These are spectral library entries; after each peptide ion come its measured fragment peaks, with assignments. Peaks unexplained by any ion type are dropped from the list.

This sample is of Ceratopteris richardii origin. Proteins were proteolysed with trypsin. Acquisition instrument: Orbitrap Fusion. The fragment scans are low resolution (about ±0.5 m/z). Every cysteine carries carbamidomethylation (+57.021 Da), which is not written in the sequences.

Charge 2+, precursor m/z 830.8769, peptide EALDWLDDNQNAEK
x=411.27 y=2311 (b4-H2O)
x=429.26 y=1702 (b4)
x=461.18 y=2301 (y4)
x=597.22 y=2222 (b5-H2O)
x=615.31 y=3792 (b5)
x=710.32 y=2881 (b6-H2O)
x=728.43 y=3872 (b6)
x=729.47 y=1626 (b6 M+1)
x=818.45 y=4087 (y7)
x=822.10 y=7095 (parent-H2O++)
x=933.37 y=10000 (y8)
x=934.38 y=3503 (y8 M+1)
x=1046.38 y=8647 (y9)
x=1047.43 y=5474 (y9 M+1)
x=1200.59 y=1978 (b10)
x=1232.53 y=4482 (y10)
x=1233.45 y=3479 (y10 M+1)
Confidence: very strong, 99%

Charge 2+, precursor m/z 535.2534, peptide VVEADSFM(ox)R
x=171.18 y=958 (a2)
x=175.16 y=1520 (y1)
x=199.10 y=2483 (b2)
x=322.30 y=2967 (y2)
x=328.15 y=1092 (b3)
x=399.23 y=1605 (b4)
x=436.29 y=1919 (y7++)
x=451.14 y=1668 (y3-H2O)
x=514.16 y=2136 (b5)
x=526.35 y=3772 (parent-H2O++)
x=556.33 y=1633 (y4)
x=671.22 y=2472 (y5)
x=742.38 y=5164 (y6)
x=743.29 y=2222 (y6 M+1)
x=871.26 y=10000 (y7)
Confidence: very strong, 99%

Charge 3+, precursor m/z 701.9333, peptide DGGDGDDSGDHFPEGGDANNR
x=465.26 y=5656 (y9++)
x=588.56 y=2297 (b12++)
x=614.09 y=1341 (b7-H2O)
x=684.22 y=7643 (y13-H2O++)
x=693.28 y=7231 (y13++)
x=737.06 y=5206 (y14++)
x=794.31 y=4956 (y15++)
x=880.20 y=10000 (y17++)
x=938.01 y=3942 (y18++)
x=966.28 y=2414 (y19++)
Confidence: very strong, 99%

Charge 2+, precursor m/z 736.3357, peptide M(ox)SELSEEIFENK
x=364.20 y=1427 (b3)
x=537.13 y=4050 (y4)
x=564.11 y=1899 (b5)
x=693.29 y=2802 (b6)
x=727.71 y=10000 (parent-H2O++)
x=935.55 y=3409 (b8)
x=995.55 y=3663 (y8)
x=1082.36 y=5018 (b9)
x=1108.52 y=2042 (y9)
x=1237.55 y=1606 (y10)
Confidence: very strong, 99%

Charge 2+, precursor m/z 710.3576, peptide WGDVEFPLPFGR
x=359.24 y=1237 (b3)
x=430.22 y=2058 (a4)
x=476.24 y=5483 (y4)
x=477.28 y=840 (y4 M+1)
x=569.08 y=883 (b5-H2O)
x=587.40 y=952 (b5)
x=589.32 y=2183 (y5)
x=669.34 y=820 (y6-NH3)
x=686.30 y=10000 (y6)
x=687.30 y=5239 (y6 M+1)
x=701.51 y=3992 (parent-H2O++)
x=734.34 y=1251 (b6)
x=833.35 y=4187 (y7)
x=834.55 y=2036 (y7 M+1)
x=944.33 y=2935 (b8)
x=962.46 y=4192 (y8)
x=1061.58 y=836 (y9)
x=1176.42 y=1245 (y10)
x=1177.55 y=1072 (y10 M+1)
Confidence: very strong, 99%

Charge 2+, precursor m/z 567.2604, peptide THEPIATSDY
x=182.08 y=820 (y1)
x=297.08 y=1369 (y2)
x=368.14 y=1056 (b3)
x=485.08 y=2090 (y4)
x=485.89 y=808 (y4 M+1)
x=555.99 y=10000 (y5)
x=557.82 y=5623 (parent-H2O++)
x=560.22 y=2220 (b5-H2O)
x=578.21 y=2845 (b5)
x=649.36 y=2559 (b6)
x=750.28 y=4284 (b7)
x=751.31 y=1197 (b7 M+1)
x=837.44 y=2236 (b8)
x=838.48 y=1067 (b8 M+1)
x=952.48 y=1816 (b9)
x=953.34 y=1039 (b9 M+1)
Confidence: very strong, 99%